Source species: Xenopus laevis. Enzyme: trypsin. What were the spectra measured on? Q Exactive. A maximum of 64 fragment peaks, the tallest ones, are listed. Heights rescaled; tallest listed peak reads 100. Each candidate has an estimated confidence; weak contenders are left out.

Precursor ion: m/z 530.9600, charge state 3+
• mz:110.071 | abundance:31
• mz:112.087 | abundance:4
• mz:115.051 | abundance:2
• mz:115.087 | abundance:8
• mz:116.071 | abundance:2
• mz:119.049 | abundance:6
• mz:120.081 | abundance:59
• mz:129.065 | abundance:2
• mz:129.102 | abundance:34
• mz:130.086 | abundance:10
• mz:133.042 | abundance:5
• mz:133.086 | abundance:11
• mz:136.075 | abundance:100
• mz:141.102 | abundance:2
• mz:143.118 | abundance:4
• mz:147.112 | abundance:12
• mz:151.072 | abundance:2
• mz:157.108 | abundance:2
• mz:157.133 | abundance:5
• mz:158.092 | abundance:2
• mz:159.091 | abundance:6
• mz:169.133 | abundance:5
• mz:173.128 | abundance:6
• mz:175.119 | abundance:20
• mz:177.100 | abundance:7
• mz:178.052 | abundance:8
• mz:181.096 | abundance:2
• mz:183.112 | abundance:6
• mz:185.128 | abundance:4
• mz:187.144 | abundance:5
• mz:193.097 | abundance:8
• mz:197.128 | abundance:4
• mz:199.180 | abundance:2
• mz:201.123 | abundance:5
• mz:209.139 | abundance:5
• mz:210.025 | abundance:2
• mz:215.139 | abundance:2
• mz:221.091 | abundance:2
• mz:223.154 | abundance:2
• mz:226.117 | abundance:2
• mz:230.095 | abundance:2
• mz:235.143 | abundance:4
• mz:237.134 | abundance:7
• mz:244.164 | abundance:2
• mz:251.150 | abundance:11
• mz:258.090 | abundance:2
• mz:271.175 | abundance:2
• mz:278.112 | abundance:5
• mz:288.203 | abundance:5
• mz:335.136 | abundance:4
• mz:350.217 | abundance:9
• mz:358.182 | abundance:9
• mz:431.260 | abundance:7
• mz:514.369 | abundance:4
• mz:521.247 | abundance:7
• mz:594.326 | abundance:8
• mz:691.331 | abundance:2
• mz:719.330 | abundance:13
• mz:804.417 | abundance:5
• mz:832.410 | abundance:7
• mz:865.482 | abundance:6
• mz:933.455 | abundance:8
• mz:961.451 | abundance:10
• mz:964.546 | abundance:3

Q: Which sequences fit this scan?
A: GGYVLHVGTLYGNLK
Reliability: 0.99

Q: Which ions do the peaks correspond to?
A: y1 = 147.112, y4 = 431.260, y5 = 594.326, y8 = 865.482, y9 = 964.546, b2 = 115.051, b3 = 278.112, y1-H2O = 129.102, y1-NH3 = 130.086, internal-YGN = 335.136, internal-VLH = 350.217, imm(H) = 110.071, imm(Y) = 136.075

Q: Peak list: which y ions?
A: y1, y4, y5, y8 and y9.

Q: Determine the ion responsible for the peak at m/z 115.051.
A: At m/z 115.051: b2, corresponding to the first 2 residues (GG), charge 1+.

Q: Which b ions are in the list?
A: b2 and b3.